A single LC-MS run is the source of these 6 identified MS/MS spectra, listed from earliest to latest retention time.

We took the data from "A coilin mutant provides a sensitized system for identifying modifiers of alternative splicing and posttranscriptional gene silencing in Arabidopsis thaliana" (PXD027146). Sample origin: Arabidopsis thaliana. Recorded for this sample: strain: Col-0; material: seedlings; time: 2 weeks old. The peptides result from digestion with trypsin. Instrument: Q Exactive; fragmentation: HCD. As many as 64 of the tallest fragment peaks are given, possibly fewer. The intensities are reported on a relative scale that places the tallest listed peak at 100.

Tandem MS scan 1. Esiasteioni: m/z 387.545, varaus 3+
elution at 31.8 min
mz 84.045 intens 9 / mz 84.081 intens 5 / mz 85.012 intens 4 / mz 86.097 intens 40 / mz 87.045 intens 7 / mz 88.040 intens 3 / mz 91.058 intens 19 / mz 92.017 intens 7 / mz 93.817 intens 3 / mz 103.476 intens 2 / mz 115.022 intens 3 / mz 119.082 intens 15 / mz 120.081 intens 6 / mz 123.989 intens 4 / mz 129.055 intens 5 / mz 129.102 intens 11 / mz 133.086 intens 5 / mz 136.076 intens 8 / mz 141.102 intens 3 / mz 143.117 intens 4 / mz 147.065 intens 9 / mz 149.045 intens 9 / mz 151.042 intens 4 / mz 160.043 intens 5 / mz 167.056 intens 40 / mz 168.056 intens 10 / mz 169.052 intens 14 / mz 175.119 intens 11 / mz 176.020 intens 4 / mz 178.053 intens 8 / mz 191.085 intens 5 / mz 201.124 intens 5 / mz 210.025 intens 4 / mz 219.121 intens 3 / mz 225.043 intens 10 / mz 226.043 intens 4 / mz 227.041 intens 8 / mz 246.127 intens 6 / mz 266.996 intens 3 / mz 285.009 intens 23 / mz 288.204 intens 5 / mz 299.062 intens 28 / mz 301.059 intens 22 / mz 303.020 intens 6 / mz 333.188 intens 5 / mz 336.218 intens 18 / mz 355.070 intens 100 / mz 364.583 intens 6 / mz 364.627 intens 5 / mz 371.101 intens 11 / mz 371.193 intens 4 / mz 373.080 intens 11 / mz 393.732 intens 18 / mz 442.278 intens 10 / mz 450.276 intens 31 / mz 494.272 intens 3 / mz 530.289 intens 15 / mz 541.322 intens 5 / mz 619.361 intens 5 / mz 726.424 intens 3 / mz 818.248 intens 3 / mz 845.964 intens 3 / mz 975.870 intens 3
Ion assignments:
- 86.097: immonium L/I
- 88.040: immonium D
- 175.119: y(1)
- 288.204: y(2)
- 336.218: y(5) 2+
- 393.732: y(6) 2+
- 450.276: y(7) 2+
- 530.289: y(8) 2+
- 541.322: y(4)-NH3
First choice: TC(cam)IDINRLR
Confidence in the match: almost certain
Precursor neutral mass: 1159.613 Da

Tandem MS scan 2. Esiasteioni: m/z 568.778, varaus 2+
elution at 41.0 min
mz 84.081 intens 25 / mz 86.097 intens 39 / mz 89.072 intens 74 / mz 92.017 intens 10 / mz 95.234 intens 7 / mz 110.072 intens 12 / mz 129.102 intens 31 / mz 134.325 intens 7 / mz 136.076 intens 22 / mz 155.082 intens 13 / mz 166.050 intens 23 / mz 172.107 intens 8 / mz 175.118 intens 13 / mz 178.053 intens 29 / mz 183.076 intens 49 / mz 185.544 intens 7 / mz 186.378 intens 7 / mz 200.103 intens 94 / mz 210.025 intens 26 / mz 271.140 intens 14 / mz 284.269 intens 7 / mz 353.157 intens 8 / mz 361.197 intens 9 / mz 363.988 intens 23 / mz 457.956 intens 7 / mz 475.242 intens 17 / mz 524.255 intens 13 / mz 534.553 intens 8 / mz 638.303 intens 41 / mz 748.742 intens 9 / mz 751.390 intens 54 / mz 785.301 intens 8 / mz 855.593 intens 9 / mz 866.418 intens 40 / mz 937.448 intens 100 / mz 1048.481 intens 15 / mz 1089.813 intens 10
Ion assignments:
- 86.097: immonium L/I
- 136.076: immonium Y
- 172.107: a(2)
- 175.118: y(1)
- 183.076: b(2)-NH3
- 200.103: b(2)
- 271.140: b(3)
- 361.197: y(2)
- 475.242: y(3)
- 524.255: y(8)-H2O 2+
- 638.303: y(4)
- 751.390: y(5)
- 866.418: y(6)
- 937.448: y(7)
- 1048.481: y(8)-NH3
First choice: AQADLYNWR
Confidence in the match: almost certain
Precursor neutral mass: 1135.541 Da

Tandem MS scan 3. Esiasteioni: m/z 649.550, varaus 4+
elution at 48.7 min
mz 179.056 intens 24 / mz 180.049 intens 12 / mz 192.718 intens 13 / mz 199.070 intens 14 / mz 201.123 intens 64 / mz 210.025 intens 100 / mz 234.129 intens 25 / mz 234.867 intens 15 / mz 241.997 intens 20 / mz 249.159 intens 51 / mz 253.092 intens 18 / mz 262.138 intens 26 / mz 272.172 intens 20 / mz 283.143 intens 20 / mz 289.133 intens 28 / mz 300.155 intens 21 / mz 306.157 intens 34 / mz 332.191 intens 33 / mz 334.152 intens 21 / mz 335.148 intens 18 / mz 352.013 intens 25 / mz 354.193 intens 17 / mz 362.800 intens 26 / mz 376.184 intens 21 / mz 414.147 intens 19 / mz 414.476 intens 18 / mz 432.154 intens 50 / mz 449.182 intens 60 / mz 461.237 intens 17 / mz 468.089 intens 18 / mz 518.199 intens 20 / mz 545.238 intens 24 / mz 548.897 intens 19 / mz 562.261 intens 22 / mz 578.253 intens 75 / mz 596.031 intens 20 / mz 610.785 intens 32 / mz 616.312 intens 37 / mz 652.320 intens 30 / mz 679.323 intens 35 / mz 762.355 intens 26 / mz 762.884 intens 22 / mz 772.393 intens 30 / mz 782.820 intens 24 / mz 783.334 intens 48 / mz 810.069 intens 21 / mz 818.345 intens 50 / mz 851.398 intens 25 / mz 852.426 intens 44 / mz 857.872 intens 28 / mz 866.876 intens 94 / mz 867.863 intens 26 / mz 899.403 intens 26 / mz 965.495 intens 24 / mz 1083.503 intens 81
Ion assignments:
- 306.157: a(2)
- 332.191: y(3)
- 334.152: b(2)
- 376.184: FDL internal
- 449.182: b(3)
- 461.237: y(4)
- 562.261: b(4)
- 578.253: y(16) 3+
- 610.785: y(11) 2+
- 762.355: y(7)
- 782.820: y(14) 2+
- 818.345: y(15) 2+
- 857.872: y(16)-H2O 2+
- 866.876: y(16) 2+
- 899.403: y(8)
- 1083.503: y(10)
First choice: WFDLLSTPANDDHPSHDVSEGQK
Confidence in the match: almost certain
Precursor neutral mass: 2594.171 Da

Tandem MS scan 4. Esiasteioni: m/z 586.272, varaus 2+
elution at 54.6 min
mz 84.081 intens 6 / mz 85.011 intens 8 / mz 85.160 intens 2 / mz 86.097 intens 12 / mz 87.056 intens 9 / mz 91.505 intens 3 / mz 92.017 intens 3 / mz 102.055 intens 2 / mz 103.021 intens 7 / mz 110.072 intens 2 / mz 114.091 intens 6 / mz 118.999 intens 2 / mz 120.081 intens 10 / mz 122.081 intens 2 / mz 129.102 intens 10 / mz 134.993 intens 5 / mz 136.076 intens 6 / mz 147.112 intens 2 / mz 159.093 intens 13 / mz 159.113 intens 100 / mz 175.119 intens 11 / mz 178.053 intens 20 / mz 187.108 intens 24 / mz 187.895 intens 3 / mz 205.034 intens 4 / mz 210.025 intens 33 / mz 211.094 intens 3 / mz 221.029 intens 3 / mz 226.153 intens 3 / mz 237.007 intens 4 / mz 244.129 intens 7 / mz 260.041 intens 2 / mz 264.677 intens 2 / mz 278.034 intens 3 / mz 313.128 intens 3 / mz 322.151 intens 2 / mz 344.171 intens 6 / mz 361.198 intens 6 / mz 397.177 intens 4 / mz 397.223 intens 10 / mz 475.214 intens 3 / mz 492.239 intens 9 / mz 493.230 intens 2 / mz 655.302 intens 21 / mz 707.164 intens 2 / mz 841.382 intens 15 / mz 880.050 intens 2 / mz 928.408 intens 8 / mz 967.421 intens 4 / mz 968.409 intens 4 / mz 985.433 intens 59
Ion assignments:
- 136.076: immonium Y
- 159.093: immonium W
- 159.113: a(2)
- 175.119: y(1)
- 187.108: b(2)
- 244.129: b(3)
- 344.171: y(2)-NH3
- 361.198: y(2)
- 475.214: y(3)-NH3
- 492.239: y(3)
- 655.302: y(4)
- 841.382: y(5)
- 928.408: y(6)
- 967.421: y(7)-H2O
- 968.409: y(7)-NH3
- 985.433: y(7)
First choice: SVGSWYMWR
Confidence in the match: almost certain
Precursor neutral mass: 1170.529 Da

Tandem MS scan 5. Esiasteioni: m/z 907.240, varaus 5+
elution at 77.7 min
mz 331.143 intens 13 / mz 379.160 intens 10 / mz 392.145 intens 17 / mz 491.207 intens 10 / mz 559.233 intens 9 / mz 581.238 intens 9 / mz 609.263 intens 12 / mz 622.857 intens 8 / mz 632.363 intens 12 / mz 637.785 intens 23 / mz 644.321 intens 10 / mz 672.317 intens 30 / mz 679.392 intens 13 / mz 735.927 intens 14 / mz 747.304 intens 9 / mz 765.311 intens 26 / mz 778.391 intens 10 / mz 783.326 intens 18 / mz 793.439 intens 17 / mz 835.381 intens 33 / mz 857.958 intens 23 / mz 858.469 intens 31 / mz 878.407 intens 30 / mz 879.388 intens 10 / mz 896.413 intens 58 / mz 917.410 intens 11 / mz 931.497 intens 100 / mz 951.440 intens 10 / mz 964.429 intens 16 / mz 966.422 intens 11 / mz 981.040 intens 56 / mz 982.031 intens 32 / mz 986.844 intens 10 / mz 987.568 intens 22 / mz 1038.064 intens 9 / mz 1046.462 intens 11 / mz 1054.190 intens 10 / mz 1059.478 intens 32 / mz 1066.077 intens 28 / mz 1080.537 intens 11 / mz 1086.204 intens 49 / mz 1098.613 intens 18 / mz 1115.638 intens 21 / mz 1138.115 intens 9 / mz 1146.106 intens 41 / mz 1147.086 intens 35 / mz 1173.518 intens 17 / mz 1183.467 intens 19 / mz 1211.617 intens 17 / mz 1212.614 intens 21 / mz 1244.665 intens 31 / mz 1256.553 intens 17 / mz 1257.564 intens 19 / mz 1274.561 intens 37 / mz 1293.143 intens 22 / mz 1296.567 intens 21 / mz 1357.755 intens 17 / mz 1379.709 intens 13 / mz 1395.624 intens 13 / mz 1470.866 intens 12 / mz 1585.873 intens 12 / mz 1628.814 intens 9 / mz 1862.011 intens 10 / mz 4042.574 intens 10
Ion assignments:
- 331.143: C(cam)GL internal
- 379.160: YNT internal
- 559.233: PPC(cam)FG internal
- 609.263: b(5)
- 622.857: y(11) 2+
- 632.363: y(5)
- 637.785: b(11) 2+
- 672.317: PPC(cam)FGI internal
- 679.392: y(12) 2+
- 735.927: y(13) 2+
- 765.311: b(7)-H2O
- 783.326: b(7)
- 793.439: y(14) 2+
- 878.407: b(8)-H2O
- 879.388: b(8)-NH3
- 896.413: b(8)
- 964.429: b(17)-H2O 2+
- 987.568: y(9)
- 1046.462: b(18)-NH3 2+
- 1059.478: b(9)
- 1098.613: y(10)-NH3
- 1115.638: y(10)
- 1173.518: b(10)
- 1212.614: y(21) 2+
- 1244.665: y(11)
- 1256.553: b(11)-H2O
- 1257.564: b(11)-H2O M+1
- 1274.561: b(11)
- 1357.755: y(12)
- 1470.866: y(13)
- 1585.873: y(14)
First choice: IHDENSSLYNTPPC(cam)FGIYM(ox)C(cam)GLVFDDLLEQGGLKEVEKK
Confidence in the match: highly likely
Precursor neutral mass: 4531.164 Da

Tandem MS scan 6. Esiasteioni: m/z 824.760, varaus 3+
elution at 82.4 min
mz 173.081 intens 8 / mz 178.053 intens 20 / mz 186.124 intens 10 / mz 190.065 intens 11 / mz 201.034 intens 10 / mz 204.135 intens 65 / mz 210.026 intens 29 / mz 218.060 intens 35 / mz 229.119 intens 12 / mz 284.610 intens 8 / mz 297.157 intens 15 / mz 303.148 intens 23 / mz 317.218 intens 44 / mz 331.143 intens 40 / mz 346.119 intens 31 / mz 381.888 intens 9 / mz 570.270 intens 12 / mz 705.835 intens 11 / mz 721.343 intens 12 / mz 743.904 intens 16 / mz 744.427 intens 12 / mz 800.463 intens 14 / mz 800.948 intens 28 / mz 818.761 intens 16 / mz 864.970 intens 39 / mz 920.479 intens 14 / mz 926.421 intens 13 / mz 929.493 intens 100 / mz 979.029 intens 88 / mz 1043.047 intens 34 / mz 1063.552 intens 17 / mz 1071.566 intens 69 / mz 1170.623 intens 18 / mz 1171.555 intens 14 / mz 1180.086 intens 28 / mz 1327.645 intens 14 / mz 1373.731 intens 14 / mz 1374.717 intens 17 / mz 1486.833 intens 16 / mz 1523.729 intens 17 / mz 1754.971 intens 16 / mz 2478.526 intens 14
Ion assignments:
- 186.124: y(2)-H2O
- 190.065: GC(cam)-CO internal
- 204.135: y(2)
- 218.060: GC(cam) internal
- 229.119: VE internal
- 303.148: a(3)
- 317.218: y(3)
- 331.143: b(3)
- 346.119: C(cam)GQ internal
- 743.904: y(13) 2+
- 800.463: y(14) 2+
- 818.761: prec-H2O 3+
- 864.970: y(15) 2+
- 920.479: y(16)-H2O 2+
- 929.493: y(16) 2+
- 979.029: y(17) 2+
- 1043.047: y(18) 2+
- 1071.566: y(19) 2+
- 1180.086: y(21) 2+
- 1373.731: y(12)
- 1486.833: y(13)
First choice: LGC(cam)GQVEELIEEARDELTLIGK
Confidence in the match: almost certain
Precursor neutral mass: 2471.258 Da